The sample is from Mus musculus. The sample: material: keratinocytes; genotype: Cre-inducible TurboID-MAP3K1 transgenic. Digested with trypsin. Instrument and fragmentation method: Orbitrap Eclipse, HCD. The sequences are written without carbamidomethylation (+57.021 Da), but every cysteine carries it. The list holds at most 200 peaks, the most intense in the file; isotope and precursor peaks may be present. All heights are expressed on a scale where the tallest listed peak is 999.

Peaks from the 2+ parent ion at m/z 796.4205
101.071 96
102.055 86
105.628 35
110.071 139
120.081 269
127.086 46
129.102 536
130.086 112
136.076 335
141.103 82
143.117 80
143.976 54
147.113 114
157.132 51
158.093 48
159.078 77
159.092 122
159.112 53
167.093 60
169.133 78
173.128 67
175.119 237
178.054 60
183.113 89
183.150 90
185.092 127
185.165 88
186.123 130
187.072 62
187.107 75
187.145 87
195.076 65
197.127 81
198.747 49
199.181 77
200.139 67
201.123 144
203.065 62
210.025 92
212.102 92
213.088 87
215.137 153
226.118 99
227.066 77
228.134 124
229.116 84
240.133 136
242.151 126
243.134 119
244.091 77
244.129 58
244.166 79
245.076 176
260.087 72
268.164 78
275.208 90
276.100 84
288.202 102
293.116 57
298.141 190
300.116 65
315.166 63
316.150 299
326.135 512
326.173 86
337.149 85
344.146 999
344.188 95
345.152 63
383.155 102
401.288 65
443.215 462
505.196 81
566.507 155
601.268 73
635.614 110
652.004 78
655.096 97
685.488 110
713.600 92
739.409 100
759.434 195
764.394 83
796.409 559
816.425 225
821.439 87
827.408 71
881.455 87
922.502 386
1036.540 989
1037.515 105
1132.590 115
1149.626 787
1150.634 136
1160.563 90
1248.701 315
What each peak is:
175.119  y1+
288.202  y2+
401.288  y3+
759.434  y6+
922.502  y7+
1036.540  y8+
1149.626  y9+
1248.701  y10+
245.076  b2+
344.146  b3+
443.215  b4+
158.093  y1-NH3+
1132.590  y9-NH3+
227.066  b2-H2O+
326.135  b3-H2O+
316.150  a3+
159.112  int. SV-CO
187.107  int. SV
200.139  int. IN-CO
228.134  int. IN
242.151  int. QL
101.071  imm(Q)
102.055  imm(E)
136.076  imm(Y)
345.152  b3+ 13C
1150.634  y9+ 13C
Putative IDs: {"[+27.9949]-ESVVINYTEQLLR": "80%", "ES[+27.9949]VVINYTEQLLR": "10%"}
Same sequence; the site is what is uncertain.
From protein: Mitogen-activated protein kinase kinase kinase 1 (Map3k1, P53349); Neutral mass: 1590.826 Da